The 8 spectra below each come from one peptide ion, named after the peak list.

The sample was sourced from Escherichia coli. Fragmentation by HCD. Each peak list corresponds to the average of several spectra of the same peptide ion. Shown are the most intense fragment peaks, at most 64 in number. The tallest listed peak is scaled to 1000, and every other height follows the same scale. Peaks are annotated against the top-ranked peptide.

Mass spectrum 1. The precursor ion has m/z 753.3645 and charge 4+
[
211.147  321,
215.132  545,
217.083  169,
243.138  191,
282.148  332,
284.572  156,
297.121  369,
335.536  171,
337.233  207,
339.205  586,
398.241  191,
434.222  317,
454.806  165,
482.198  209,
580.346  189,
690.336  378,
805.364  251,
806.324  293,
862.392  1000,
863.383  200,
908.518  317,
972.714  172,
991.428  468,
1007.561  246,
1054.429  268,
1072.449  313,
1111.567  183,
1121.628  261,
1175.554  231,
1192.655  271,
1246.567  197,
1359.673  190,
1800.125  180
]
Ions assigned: 211.147 (PL internal), 243.138 (LE internal), 339.205 (PLQ internal), 434.222 (y3), 580.346 (PLQVAA internal), 690.336 (y5), 805.364 (y6), 806.324 (b7-H2O), 862.392 (y7), 863.383 (y7 13C), 991.428 (y8), 1054.429 (b9-H2O), 1072.449 (b9), 1175.554 (y10), 1359.673 (y12)
Ranking:
  SYHDYGTFTPLQVAAIAALEGDQQC[+57.0215]VR 0.90
Bond coverage: 8 of 26

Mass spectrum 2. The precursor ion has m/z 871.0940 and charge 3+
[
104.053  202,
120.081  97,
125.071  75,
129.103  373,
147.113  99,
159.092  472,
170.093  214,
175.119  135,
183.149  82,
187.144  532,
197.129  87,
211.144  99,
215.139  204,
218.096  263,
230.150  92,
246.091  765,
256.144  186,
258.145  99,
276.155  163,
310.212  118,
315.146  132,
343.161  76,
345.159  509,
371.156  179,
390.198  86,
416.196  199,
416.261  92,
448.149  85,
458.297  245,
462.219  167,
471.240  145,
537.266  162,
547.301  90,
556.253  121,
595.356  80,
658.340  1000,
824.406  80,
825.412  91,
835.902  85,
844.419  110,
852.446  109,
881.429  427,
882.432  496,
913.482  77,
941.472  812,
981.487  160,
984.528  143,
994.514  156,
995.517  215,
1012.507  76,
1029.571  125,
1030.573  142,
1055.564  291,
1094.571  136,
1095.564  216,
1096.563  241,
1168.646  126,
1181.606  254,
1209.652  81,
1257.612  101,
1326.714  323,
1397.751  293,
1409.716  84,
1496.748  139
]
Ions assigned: 129.103 (y1-H2O), 147.113 (y1), 159.092 (immonium W), 187.144 (a2), 197.129 (b2-H2O), 215.139 (b2), 258.145 (y2-H2O), 276.155 (y2), 343.161 (IDN internal), 462.219 (y4), 471.240 (y8^2+), 835.902 (b15^2+), 844.419 (y7), 941.472 (y8), 1012.507 (y9), 1257.612 (b11)
Ranking:
  TLWQELKGEGDIDNAPWPVADEK 0.90
Bond coverage: 8 of 22

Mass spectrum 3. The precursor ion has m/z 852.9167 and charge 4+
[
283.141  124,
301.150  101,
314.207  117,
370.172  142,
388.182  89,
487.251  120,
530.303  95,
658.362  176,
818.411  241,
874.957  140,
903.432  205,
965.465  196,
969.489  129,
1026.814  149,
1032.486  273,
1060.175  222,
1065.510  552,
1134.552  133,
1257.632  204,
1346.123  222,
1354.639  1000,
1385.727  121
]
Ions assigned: 301.150 (DGK internal), 314.207 (b3), 388.182 (SDGK internal), 530.303 (y4), 658.362 (y5), 818.411 (y14^2+), 874.957 (y15^2+), 903.432 (y24^3+), 1032.486 (y28^3+), 1065.510 (y29^3+), 1257.632 (y11), 1346.123 (y24-NH3^2+), 1354.639 (y24^2+), 1385.727 (y12)
Ranking:
  TIVSDGKPQTDNDTGMISYKDANGNKQQINR 0.90
Bond coverage: 9 of 30

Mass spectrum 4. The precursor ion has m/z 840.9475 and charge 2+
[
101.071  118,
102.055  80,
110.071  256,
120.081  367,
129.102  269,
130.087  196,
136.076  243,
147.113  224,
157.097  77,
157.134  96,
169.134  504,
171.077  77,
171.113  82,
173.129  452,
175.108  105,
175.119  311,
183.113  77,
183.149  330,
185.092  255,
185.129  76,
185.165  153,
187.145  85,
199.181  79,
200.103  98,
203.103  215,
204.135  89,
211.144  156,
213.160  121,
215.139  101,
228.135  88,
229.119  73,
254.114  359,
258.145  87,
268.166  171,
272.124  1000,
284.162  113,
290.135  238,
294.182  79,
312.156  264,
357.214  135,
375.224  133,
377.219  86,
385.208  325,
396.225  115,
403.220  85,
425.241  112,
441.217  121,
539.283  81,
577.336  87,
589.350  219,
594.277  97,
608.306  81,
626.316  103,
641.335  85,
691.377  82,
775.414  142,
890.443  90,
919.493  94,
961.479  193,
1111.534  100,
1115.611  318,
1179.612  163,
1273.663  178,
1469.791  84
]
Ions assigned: 120.081 (immonium F), 129.102 (y1-H2O), 130.087 (y1-NH3), 147.113 (y1), 175.108 (a2), 185.092 (b2-H2O), 203.103 (b2), 272.124 (b3-H2O), 290.135 (b3), 294.182 (y2), 312.156 (PVD internal), 375.224 (a4), 377.219 (y3-CH4SO), 385.208 (b4-H2O), 403.220 (b4), 425.241 (PVDL internal), 441.217 (y3), 539.283 (PVDLN internal), 577.336 (y5-CH4SO), 626.316 (PVDLNS internal), 641.335 (y5), 691.377 (y6-CH4SO), 919.493 (y8-CH4SO), 1115.611 (y10-CH4SO), 1179.612 (y10)
Ranking:
  TTSIVPVDLNSLM[+15.9949]FK 0.99
Bond coverage: 8 of 14

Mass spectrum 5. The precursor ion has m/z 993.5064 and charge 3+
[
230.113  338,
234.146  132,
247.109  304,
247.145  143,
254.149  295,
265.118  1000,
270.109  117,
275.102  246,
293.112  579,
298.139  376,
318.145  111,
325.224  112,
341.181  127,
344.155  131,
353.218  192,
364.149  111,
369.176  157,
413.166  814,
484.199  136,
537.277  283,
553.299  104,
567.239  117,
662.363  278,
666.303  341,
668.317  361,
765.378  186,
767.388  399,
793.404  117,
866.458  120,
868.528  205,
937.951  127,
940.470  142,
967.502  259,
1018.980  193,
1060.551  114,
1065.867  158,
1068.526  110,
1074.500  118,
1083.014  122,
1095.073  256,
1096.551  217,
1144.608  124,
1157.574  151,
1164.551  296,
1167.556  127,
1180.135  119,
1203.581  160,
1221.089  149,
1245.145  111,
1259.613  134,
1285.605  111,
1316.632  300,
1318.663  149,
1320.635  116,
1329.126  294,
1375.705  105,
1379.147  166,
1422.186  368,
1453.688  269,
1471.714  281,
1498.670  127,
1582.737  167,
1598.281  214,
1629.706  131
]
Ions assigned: 230.113 (b2), 234.146 (y2), 344.155 (b3), 1095.073 (y19^2+), 1144.608 (y20^2+), 1180.135 (y21^2+), 1316.632 (b23^2+)
Ranking:
  TQNFEAVAQYQFDFGLRPSLGYVLSK 0.90
Bond coverage: 7 of 25

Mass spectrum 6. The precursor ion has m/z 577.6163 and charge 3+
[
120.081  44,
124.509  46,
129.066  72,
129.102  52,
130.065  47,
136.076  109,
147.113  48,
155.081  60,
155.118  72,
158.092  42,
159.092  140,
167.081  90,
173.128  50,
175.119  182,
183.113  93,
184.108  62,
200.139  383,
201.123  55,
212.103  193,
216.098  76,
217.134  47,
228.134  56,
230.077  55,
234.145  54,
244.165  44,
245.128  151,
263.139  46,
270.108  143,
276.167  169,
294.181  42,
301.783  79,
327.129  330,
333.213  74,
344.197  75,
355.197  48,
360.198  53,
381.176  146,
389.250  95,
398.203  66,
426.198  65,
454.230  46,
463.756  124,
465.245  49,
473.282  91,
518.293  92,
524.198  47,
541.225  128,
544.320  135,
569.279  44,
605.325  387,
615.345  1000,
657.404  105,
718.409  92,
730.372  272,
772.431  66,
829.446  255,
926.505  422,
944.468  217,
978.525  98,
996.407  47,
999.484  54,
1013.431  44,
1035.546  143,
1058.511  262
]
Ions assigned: 136.076 (immonium Y), 158.092 (y1-NH3), 175.119 (y1), 216.098 (b2), 389.250 (y3), 426.198 (b4-H2O), 518.293 (y4), 541.225 (b5-H2O), 605.325 (y5), 718.409 (y6), 978.525 (y8), 996.407 (b9-NH3), 1013.431 (b9), 1035.546 (y9)
Ranking:
  TNDLDHGPYISETLR 0.99
Bond coverage: 8 of 14

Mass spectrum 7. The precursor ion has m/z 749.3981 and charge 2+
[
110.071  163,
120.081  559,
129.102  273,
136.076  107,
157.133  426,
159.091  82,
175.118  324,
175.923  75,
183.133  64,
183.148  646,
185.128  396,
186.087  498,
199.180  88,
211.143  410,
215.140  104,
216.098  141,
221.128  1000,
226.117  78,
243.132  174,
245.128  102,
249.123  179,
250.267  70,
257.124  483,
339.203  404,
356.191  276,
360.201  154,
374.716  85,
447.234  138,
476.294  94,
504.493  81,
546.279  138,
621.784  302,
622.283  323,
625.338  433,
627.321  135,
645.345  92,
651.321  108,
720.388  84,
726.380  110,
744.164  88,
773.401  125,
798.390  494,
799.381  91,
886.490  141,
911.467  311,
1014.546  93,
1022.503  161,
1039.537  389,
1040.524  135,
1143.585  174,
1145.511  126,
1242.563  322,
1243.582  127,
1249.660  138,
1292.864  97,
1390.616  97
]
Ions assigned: 110.071 (immonium H), 120.081 (immonium F), 129.102 (y1-H2O), 136.076 (immonium Y), 221.128 (a2), 249.123 (b2), 339.203 (PLQ internal), 447.234 (y3), 625.338 (y10^2+), 651.321 (y5), 798.390 (y6), 799.381 (y6 13C), 886.490 (b8-H2O), 911.467 (y7), 1022.503 (y8-NH3), 1039.537 (y8), 1040.524 (y8 13C), 1249.660 (y10)
Ranking:
  TFPLQLFGFHYK 0.99
Bond coverage: 6 of 11

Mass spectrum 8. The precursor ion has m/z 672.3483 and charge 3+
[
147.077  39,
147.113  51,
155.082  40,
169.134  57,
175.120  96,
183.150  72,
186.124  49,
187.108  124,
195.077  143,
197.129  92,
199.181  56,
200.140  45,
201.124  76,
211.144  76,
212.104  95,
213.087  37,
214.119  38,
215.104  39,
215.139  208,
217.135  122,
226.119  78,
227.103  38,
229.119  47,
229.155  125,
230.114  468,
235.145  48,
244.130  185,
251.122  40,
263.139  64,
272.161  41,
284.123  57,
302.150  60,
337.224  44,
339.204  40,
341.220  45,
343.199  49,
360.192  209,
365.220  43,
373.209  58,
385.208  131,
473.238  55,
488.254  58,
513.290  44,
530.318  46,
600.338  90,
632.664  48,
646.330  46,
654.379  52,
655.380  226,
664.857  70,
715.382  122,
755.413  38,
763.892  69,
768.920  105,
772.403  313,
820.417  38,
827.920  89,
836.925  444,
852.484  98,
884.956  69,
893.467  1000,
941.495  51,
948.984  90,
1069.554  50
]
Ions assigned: 175.120 (y1), 212.104 (b2-H2O), 213.087 (b2-NH3), 230.114 (b2), 343.199 (b3), 513.290 (y4-NH3), 530.318 (y4), 600.338 (y9^2+), 664.857 (y10^2+), 715.382 (y11^2+), 755.413 (y6-NH3), 763.892 (y12-NH3^2+), 772.403 (y12^2+), 827.920 (y13-H2O^2+), 836.925 (y13^2+), 884.956 (y14-NH3^2+), 893.467 (y14^2+), 941.495 (y7-NH3), 948.984 (y15-NH3^2+), 1069.554 (y8-NH3)
Ranking:
  TQLENTEIQWLEAQRR 0.99
Bond coverage: 8 of 15